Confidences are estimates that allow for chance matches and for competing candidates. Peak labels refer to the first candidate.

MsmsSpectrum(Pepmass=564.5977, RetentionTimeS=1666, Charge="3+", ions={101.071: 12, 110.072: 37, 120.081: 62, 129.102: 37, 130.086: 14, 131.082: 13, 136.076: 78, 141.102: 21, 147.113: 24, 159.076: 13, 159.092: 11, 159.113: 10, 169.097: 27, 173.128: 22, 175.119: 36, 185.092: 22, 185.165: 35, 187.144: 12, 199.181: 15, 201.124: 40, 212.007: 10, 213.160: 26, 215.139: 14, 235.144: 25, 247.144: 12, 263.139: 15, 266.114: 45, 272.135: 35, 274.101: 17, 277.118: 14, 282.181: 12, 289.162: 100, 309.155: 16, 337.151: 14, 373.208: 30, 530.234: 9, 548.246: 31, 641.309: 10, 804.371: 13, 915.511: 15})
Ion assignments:
* 110.072 = immonium H
* 120.081 = immonium F
* 129.102 = y(1)-H2O
* 130.086 = y(1)-NH3
* 136.076 = immonium Y
* 147.113 = y(1)
* 159.076 = a(2)
* 266.114 = b(3)-H2O
* 274.101 = internal SAD
* 337.151 = b(4)-H2O
* 373.208 = y(3)
* 641.309 = y(5)
* 804.371 = y(6)
Top candidate: EGPAFSADLYMHPEK, probability 90%
PTMs: none; Elemental formula: C76H110N18O24S; Calculated mass: 1690.7661 Da; Mass error: +3.0 ppm; Share of listed intensity explained: 39%; Bond coverage: 4 of 14; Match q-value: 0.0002; Protein: Small ribosomal subunit protein mS35 (RSM24, Q03976); Location: 42-56; Species: Saccharomyces cerevisiae

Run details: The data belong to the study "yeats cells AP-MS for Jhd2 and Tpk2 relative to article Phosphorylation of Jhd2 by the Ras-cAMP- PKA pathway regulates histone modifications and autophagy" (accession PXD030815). Sample from Saccharomyces cerevisiae. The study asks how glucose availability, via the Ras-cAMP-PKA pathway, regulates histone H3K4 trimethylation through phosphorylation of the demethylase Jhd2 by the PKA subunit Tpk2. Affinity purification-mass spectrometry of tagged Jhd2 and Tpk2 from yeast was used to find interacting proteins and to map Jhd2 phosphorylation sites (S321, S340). Recorded for this sample: material: affinity-purified protein complexes from cell lysate; medium: YPD rich medium; time: grown to OD600 1.0; extract: anti-FLAG or IgG bead affinity purification, on-bead trypsin digest. Proteins were subjected to digestion with trypsin. Tandem mass spectra were obtained on Q Exactive HF by means of HCD fragmentation.